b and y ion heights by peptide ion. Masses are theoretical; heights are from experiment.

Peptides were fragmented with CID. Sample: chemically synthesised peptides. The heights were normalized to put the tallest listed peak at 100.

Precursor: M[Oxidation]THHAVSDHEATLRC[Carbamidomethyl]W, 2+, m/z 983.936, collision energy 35
365.128 1 y(2)
386.149 4 b(3)
521.229 8 y(3)
523.208 7 b(4)
594.245 12 b(5)
634.313 7 y(4)
693.314 16 b(6)
735.361 10 y(5)
780.346 5 b(7)
791.365 22 y(13)(2+)
801.876 9 b(14)(2+)
806.398 33 y(6)
859.894 32 y(14)(2+)
881.891 11 b(15)(2+)
895.373 70 b(8)
910.418 3 y(15)(2+)
935.440 24 y(7)
1032.432 3 b(9)
1072.499 100 y(8)
1161.474 9 b(10)
1187.526 9 y(9)
1232.511 7 b(11)
1274.558 33 y(10)
1373.627 20 y(11)
1444.664 31 y(12)
1446.643 10 b(13)
1581.723 16 y(13)

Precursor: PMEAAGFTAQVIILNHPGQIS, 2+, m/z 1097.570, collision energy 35
347.193 2 y(3)
358.143 7 b(3)
429.180 9 b(4)
500.217 10 b(5)
501.267 32 y(5)
557.239 3 b(6)
595.848 1 y(11)(2+)
638.326 16 y(6)
659.878 1 y(12)(2+)
704.307 15 b(7)
745.920 3 y(14)(2+)
752.369 45 y(7)
805.355 12 b(8)
819.454 2 y(15)(2+)
847.440 4 b(16)(2+)
847.965 7 y(16)(2+)
865.453 100 y(8)
876.392 15 b(9)
883.483 2 y(17)(2+)
895.967 5 b(17)(2+)
919.002 3 y(18)(2+)
924.477 5 b(18)(2+)
978.537 85 y(9)
983.523 5 y(19)(2+)
988.507 37 b(19)(2+)
1004.451 23 b(10)
1045.049 72 b(20)(2+)
1049.043 3 y(20)(2+)
1103.519 10 b(11)
1190.689 37 y(11)
1216.603 44 b(12)
1318.748 28 y(12)
1329.687 47 b(13)
1389.785 36 y(13)
1442.771 24 b(14)
1490.833 45 y(14)
1556.814 10 b(15)
1637.901 9 y(15)
1693.873 22 b(16)
1694.922 51 y(16)
1765.960 8 y(17)
1836.997 3 y(18)

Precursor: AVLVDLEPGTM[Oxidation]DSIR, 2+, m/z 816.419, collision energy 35
284.197 2 b(3)
383.265 2 b(4)
490.262 1 y(4)
498.292 3 b(5)
611.376 7 b(6)
625.290 1 y(11)(2+)
637.297 2 y(5)
674.824 3 y(12)(2+)
731.366 4 y(13)(2+)
738.345 2 y(6)
740.419 42 b(7)
795.367 3 y(7)
892.419 100 y(8)
894.493 3 b(9)
1021.462 17 y(9)
1134.546 5 y(10)
1249.573 9 y(11)
1348.641 2 y(12)

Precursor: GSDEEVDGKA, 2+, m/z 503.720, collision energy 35
218.150 6 y(2)
245.137 12 y(5)(2+)
260.088 4 b(3)
275.171 19 y(3)
374.180 7 y(7)(2+)
389.130 24 b(4)
390.198 60 y(4)
431.693 29 y(8)(2+)
459.196 82 b(9)(2+)
475.209 46 y(9)(2+)
489.267 100 y(5)
518.173 29 b(5)
617.241 75 b(6)
618.309 71 y(6)
732.268 29 b(7)
747.352 18 y(7)
789.290 7 b(8)
862.379 28 y(8)
917.385 18 b(9)

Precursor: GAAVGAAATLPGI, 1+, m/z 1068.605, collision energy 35
498.267 3 b(7)
569.304 8 b(8)
670.352 10 b(9)
783.436 100 b(10)
937.510 5 b(12)

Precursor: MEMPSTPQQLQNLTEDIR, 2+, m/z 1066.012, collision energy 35
403.230 2 y(3)
532.273 2 y(4)
615.328 2 y(10)(2+)
633.320 11 y(5)
677.263 17 b(6)
727.884 10 y(12)(2+)
746.404 6 y(6)
778.407 2 y(13)(2+)
860.447 14 y(7)
870.450 100 y(15)(2+)
902.375 5 b(8)
935.970 36 y(16)(2+)
988.506 14 y(8)
1000.491 2 y(17)(2+)
1030.433 4 b(9)
1101.590 11 y(9)
1143.517 6 b(10)
1229.648 7 y(10)
1271.576 6 b(11)
1385.619 2 b(12)
1454.760 71 y(12)
1498.703 6 b(13)
1555.807 7 y(13)
1599.750 2 b(14)
1642.839 2 y(14)
1728.793 5 b(15)
1739.892 5 y(15)
1843.820 8 b(16)
1956.904 6 b(17)

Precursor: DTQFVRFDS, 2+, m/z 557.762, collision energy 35
217.082 5 b(2)
221.077 3 y(2)
262.627 8 y(4)(2+)
312.161 2 y(5)(2+)
345.140 10 b(3)
368.145 10 y(3)
374.193 2 b(6)(2+)
385.695 1 y(6)(2+)
447.727 3 b(7)(2+)
449.725 35 y(7)(2+)
492.209 28 b(4)
500.248 35 y(8)(2+)
505.241 100 b(8)(2+)
524.246 63 y(4)
591.277 39 b(5)
623.315 36 y(5)
747.378 32 b(6)
770.383 54 y(6)
894.447 13 b(7)
898.442 12 y(7)
1009.474 9 b(8)

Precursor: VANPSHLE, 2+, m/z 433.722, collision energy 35
148.060 2 y(1)
171.113 34 b(2)
261.145 2 y(2)
285.156 32 b(3)
291.648 2 y(5)(2+)
348.669 63 y(6)(2+)
360.195 3 b(7)(2+)
382.208 2 b(4)
384.188 5 y(7)(2+)
398.203 9 y(3)
469.241 1 b(5)
485.235 3 y(4)
582.288 92 y(5)
606.299 4 b(6)
696.331 100 y(6)
719.383 4 b(7)
767.368 11 y(7)

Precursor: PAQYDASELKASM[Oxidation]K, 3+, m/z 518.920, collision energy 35
169.097 5 b(2)
226.612 3 y(4)(2+)
290.660 3 y(5)(2+)
294.148 1 y(2)
297.156 12 b(3)
347.202 19 y(6)(2+)
381.180 7 y(3)
411.723 4 y(7)(2+)
452.217 20 y(4)
455.239 15 y(8)(2+)
460.219 9 b(4)
490.758 83 y(9)(2+)
548.271 13 y(10)(2+)
552.272 3 b(10)(2+)
575.246 24 b(5)
580.312 12 y(5)
587.791 7 b(11)(2+)
629.803 97 y(11)(2+)
631.307 16 b(12)(2+)
646.283 5 b(6)
693.832 100 y(12)(2+)
704.824 32 b(13)(2+)
729.351 73 y(13)(2+)
733.315 3 b(7)
822.439 4 y(7)
862.358 7 b(8)
909.471 5 y(8)
975.442 1 b(9)
980.508 3 y(9)
1095.535 1 y(10)

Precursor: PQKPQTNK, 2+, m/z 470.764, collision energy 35
147.113 4 y(1)
226.119 66 b(2)
261.156 5 y(2)
354.214 19 b(3)
358.208 5 y(6)(2+)
362.203 8 y(3)
397.711 3 b(7)(2+)
422.238 10 y(7)(2+)
451.266 14 b(4)
490.262 2 y(4)
579.325 6 b(5)
587.315 100 y(5)
680.373 5 b(6)
715.410 71 y(6)
794.416 8 b(7)
843.468 6 y(7)

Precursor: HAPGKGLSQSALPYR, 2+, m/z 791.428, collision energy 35
435.235 9 y(3)
491.272 1 b(5)
548.294 2 b(6)
610.343 2 y(11)(2+)
619.356 1 y(5)
638.854 2 y(12)(2+)
661.378 1 b(7)
687.380 100 y(13)(2+)
706.388 2 y(6)
722.899 15 y(14)(2+)
834.447 2 y(7)
921.479 5 y(8)
1034.538 3 b(11)
1091.584 14 y(10)
1147.622 6 b(12)
1276.701 2 y(12)
1373.754 40 y(13)